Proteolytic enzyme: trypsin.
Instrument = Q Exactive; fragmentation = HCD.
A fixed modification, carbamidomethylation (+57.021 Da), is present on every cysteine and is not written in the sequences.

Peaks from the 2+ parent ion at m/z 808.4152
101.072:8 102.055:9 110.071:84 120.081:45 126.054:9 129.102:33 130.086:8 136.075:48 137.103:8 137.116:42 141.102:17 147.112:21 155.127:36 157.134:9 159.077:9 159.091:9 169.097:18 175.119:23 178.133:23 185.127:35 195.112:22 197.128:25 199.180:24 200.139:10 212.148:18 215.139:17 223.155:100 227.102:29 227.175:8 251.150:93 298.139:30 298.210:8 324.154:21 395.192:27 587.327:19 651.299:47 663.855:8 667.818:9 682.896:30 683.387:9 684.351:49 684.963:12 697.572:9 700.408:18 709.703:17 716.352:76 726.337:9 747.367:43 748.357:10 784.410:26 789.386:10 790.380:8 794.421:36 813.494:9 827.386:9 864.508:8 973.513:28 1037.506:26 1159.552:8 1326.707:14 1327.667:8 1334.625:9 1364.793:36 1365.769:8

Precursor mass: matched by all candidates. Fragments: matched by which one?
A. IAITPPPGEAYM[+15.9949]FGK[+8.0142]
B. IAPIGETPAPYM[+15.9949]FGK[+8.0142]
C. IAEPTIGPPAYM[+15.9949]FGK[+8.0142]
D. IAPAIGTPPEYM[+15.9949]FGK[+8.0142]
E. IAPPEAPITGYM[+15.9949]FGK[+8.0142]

Answer: E
Matched b and y ions stand at 5 for A, 5 for B, 4 for C, 5 for D and 8 for E.

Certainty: 99%
Interpreted peaks: E immonium = 102.06; F immonium = 120.08; Y immonium = 136.08; y1-H2O = 137.12; y1 = 155.13; a2 = 157.13; b2 = 185.13; y2 = 212.15; internal PEA = 298.14; internal PPE = 324.15; internal APPE = 395.19; y12++ = 667.82; y13-CH4SO++ = 684.35; y13++ = 716.35; y6 = 726.34; y7 = 827.39; y9-CH4SO = 973.51; y9 = 1037.51